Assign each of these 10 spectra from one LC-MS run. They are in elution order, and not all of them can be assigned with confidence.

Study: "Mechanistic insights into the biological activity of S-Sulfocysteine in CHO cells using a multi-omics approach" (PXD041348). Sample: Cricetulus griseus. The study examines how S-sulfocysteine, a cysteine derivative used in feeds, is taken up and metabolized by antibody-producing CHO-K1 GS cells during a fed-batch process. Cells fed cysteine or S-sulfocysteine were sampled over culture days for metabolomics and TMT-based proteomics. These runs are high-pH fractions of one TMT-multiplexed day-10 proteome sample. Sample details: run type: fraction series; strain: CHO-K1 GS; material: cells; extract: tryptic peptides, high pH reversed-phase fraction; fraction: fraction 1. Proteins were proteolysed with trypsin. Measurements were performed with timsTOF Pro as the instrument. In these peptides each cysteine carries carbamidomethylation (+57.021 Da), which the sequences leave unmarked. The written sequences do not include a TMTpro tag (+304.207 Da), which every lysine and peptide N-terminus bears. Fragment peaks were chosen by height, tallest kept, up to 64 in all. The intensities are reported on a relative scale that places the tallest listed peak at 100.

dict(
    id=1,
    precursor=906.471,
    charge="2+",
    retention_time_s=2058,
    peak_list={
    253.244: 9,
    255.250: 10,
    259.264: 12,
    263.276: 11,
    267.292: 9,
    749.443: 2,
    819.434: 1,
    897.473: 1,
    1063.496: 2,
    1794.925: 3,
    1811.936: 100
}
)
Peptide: RNEDEDSPNK (confidence 0.60)
Explained peaks:
m/z 749.443: y4
m/z 819.434: b4
m/z 897.473: p-H2O^2
m/z 1063.496: b6
m/z 1811.936: p

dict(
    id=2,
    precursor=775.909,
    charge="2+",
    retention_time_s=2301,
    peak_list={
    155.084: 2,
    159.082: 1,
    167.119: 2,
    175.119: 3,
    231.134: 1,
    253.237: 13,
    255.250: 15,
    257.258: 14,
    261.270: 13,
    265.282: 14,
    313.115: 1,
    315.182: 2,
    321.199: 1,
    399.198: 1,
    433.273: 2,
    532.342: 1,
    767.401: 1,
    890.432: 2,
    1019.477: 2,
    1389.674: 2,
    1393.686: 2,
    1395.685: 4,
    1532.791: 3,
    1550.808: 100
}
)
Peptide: QVESTGSAAGPSR (confidence 0.90)
Mods: only the fixed ones
Calculated monoisotopic mass: 1549.8021 Da
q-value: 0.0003
Explained peaks:
m/z 175.119: y1
m/z 399.198: y4-NH3
m/z 433.273: b1
m/z 532.342: b2
m/z 767.401: p-NH3^2
m/z 890.432: y10
m/z 1019.477: y11
m/z 1550.808: p

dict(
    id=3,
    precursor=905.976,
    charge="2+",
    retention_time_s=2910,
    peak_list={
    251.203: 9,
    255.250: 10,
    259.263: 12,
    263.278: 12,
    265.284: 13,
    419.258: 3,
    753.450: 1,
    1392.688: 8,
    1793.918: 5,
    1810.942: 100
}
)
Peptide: NPPENSDSGTGK (confidence 0.60)
Explained peaks:
m/z 419.258: b1
m/z 753.450: y5
m/z 1392.688: y11
m/z 1810.942: p

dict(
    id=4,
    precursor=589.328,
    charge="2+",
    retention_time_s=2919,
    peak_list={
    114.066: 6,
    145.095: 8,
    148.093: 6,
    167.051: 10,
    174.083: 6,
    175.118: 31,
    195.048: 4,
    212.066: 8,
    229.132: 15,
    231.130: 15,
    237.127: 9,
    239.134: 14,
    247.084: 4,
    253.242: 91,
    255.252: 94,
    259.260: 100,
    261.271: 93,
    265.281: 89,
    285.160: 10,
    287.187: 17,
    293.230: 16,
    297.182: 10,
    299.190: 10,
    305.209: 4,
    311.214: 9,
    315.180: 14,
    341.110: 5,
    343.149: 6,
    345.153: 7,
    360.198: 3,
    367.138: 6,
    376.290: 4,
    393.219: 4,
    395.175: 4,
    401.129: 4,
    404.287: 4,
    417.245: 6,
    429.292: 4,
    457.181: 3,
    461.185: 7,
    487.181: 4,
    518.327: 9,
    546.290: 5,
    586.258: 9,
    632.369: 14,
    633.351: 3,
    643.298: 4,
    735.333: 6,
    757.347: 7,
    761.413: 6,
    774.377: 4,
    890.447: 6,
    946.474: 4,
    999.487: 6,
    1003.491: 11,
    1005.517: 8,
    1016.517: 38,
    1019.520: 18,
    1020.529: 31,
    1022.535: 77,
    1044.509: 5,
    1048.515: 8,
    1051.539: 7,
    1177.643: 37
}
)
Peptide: VNNEEIR (confidence 0.90)
Mods: only the fixed ones
Calculated monoisotopic mass: 1176.6423 Da
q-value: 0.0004
Explained peaks:
m/z 175.118: y1
m/z 376.290: a1
m/z 404.287: b1
m/z 417.245: y3
m/z 518.327: b2
m/z 546.290: y4
m/z 632.369: b3
m/z 643.298: y5-NH3
m/z 757.347: y6-NH3
m/z 761.413: b4
m/z 774.377: y6
m/z 890.447: b5

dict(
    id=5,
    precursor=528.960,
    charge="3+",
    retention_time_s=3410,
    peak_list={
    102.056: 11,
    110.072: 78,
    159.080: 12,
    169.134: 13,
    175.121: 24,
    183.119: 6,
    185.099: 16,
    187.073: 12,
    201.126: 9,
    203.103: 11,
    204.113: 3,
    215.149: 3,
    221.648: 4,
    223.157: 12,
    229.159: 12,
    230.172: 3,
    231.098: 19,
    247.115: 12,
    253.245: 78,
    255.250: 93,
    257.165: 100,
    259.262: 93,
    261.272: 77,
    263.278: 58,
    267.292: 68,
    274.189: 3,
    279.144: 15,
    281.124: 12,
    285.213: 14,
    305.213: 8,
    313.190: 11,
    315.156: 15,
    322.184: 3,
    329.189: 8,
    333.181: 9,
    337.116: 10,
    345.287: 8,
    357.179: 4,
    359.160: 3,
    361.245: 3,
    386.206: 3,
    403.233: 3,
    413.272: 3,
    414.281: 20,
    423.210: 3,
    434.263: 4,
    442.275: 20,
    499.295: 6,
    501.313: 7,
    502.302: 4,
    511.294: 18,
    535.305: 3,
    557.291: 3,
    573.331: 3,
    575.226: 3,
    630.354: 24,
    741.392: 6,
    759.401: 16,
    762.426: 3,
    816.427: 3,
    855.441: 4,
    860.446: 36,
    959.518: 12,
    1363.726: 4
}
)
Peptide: HSPVTEGAVEVR (confidence 0.99)
Mods: only the fixed ones
Calculated monoisotopic mass: 1583.8592 Da
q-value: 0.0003
Explained peaks:
m/z 102.056: imm E
m/z 110.072: imm H
m/z 175.121: y1
m/z 257.165: y2-NH3
m/z 274.189: y2
m/z 305.213: intact tag
m/z 357.179: int. EGAV
m/z 359.160: int. TEGA
m/z 386.206: y3-NH3
m/z 403.233: y3
m/z 414.281: a1
m/z 442.275: b1
m/z 501.313: a2
m/z 502.302: y4
m/z 511.294: b2-H2O
m/z 573.331: y5
m/z 630.354: y6
m/z 741.392: y7-H2O
m/z 759.401: y7
m/z 860.446: y8
m/z 959.518: y9

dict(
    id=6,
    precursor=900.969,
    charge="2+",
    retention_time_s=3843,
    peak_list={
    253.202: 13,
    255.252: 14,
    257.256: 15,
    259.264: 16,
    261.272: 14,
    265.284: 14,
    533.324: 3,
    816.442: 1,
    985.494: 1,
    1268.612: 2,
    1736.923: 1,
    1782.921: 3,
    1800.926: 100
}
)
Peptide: VEPADSCGTEK (confidence 0.60)
Explained peaks:
m/z 533.324: b2
m/z 816.442: b5
m/z 985.494: y6
m/z 1268.612: y9
m/z 1800.926: p

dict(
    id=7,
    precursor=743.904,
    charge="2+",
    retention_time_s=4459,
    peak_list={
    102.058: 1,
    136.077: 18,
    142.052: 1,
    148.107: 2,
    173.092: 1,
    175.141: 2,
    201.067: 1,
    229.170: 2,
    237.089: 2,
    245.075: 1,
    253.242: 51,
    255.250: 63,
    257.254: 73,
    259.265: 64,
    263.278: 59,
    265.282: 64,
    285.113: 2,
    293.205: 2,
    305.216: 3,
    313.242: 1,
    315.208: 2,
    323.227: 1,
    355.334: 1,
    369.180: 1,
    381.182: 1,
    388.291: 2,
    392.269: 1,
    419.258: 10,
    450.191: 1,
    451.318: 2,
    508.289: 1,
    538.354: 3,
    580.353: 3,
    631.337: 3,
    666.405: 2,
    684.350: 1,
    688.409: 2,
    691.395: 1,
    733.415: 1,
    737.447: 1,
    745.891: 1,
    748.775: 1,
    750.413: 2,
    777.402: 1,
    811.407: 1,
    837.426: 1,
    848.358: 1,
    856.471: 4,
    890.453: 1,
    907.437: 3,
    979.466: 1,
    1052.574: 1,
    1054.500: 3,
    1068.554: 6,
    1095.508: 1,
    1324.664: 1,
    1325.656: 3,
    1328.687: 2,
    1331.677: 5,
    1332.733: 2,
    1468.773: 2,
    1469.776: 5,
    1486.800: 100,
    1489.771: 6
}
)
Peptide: NPDFEEK (confidence 0.85)
Mods: only the fixed ones
Calculated monoisotopic mass: 1485.7961 Da
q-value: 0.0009
Explained peaks:
m/z 305.216: intact tag
m/z 419.258: b1
m/z 451.318: y1
m/z 580.353: y2
m/z 631.337: b3
m/z 691.395: y3-H2O
m/z 856.471: y4
m/z 907.437: b5
m/z 1068.554: y6
m/z 1486.800: p

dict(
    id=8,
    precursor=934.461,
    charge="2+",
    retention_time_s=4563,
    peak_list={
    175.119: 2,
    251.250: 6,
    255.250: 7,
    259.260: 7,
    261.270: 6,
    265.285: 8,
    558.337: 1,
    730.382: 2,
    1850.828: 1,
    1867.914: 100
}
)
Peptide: SLAEACSDGDVNAVR (confidence 0.60)
Explained peaks:
m/z 175.119: y1
m/z 558.337: y5
m/z 730.382: y7
m/z 1867.914: p

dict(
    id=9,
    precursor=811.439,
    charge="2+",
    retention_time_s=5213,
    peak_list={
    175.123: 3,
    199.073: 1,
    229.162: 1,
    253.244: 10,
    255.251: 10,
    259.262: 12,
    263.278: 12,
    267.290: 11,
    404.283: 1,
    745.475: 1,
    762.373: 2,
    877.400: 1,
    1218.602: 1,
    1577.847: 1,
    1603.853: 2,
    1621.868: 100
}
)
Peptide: VLLDDTQSEAAR (confidence 0.90)
Mods: only the fixed ones
Calculated monoisotopic mass: 1620.8644 Da
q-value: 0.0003
Explained peaks:
m/z 404.283: b1
m/z 745.475: b4
m/z 762.373: y7
m/z 877.400: y8
m/z 1218.602: y11
m/z 1621.868: p

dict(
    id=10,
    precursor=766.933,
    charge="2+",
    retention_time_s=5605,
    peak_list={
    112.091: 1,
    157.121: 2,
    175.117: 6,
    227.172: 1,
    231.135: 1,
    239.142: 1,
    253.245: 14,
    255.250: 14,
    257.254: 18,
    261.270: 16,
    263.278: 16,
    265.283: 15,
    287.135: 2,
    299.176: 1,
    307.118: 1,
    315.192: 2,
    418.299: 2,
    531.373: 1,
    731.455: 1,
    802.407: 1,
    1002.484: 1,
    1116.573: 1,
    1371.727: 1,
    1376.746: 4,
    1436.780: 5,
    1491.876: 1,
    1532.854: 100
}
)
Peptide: LLAEQEQLER (confidence 0.90)
Mods: only the fixed ones
Calculated monoisotopic mass: 1531.8531 Da
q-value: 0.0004
Explained peaks:
m/z 175.117: y1
m/z 287.135: y2-NH3
m/z 418.299: b1
m/z 531.373: b2
m/z 731.455: b4
m/z 802.407: y6
m/z 1002.484: y8
m/z 1532.854: p